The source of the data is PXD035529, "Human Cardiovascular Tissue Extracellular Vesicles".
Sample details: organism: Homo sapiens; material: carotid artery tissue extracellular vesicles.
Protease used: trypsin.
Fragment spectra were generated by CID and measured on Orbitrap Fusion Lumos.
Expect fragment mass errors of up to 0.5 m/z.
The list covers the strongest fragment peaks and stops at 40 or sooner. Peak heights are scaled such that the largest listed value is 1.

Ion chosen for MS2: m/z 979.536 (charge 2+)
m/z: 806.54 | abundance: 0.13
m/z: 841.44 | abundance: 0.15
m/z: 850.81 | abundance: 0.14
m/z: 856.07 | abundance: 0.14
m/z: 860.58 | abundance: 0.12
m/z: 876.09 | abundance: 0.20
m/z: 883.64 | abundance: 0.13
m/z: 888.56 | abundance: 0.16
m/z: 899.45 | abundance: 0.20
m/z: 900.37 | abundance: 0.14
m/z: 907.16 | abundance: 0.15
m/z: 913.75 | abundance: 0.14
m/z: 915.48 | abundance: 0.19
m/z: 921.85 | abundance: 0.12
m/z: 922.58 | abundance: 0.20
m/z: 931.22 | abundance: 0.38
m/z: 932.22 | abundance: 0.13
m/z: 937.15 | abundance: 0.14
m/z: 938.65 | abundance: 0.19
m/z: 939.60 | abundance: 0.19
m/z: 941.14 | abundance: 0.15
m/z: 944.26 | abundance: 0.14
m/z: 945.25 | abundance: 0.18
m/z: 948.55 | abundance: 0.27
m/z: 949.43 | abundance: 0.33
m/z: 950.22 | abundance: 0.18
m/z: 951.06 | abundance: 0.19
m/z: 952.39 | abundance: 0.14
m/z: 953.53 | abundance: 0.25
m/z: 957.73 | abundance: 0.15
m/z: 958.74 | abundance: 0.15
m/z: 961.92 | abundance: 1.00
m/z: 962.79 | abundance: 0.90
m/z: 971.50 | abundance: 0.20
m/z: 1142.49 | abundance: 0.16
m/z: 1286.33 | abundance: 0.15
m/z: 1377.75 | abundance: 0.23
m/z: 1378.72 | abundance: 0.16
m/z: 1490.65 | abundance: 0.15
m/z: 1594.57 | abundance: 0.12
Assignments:
y18++ 951.06
b10 945.25
b9 888.56
Suggested sequence: GSPVLTDSMGRVRILSGGR - 0.25; NQLILGVM(diox)GIDVALNDIK - 0.10
Different peptides fit this precursor.
Neutral mass: 1957.057 Da